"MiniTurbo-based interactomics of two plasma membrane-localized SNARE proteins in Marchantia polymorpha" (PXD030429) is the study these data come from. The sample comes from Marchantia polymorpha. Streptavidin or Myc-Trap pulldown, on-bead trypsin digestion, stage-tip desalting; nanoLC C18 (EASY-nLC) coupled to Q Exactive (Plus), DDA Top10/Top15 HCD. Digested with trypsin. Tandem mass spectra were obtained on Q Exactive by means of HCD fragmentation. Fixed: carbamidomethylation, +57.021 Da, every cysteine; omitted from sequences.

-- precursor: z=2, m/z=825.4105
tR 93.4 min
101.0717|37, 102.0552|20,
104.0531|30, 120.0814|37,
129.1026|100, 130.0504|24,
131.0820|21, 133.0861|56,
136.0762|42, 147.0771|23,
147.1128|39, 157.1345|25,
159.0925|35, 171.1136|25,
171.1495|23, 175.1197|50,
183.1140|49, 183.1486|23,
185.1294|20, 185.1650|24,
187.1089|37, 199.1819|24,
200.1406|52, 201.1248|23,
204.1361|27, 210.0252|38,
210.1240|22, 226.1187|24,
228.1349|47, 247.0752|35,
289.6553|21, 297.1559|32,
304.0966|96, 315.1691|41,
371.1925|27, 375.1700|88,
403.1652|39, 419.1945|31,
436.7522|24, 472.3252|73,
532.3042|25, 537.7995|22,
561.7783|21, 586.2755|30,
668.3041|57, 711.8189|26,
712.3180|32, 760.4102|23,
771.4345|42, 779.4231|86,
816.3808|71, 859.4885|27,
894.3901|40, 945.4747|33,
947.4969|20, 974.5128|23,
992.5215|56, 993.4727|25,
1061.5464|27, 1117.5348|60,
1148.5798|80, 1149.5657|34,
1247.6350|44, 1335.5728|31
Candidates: {"MDGVVSSDVDIKEQK": "confident, 99%"}
Intensity explained: 30%
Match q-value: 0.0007
Neutral mass: 1648.806 Da
Peaks accounted for: 101.0717 is imm. Q, 102.0552 is imm. E, 104.0531 is imm. M, 129.1026 is y1-H2O, 147.1128 is y1, 247.0752 is b2, 304.0966 is b3, 371.1925 is internal DGVV, 375.1700 is a4, 403.1652 is b4, 532.3042 is y4, 859.4885 is y7, 974.5128 is y8, 1061.5464 is y9, 1148.5798 is y10, 1247.6350 is y11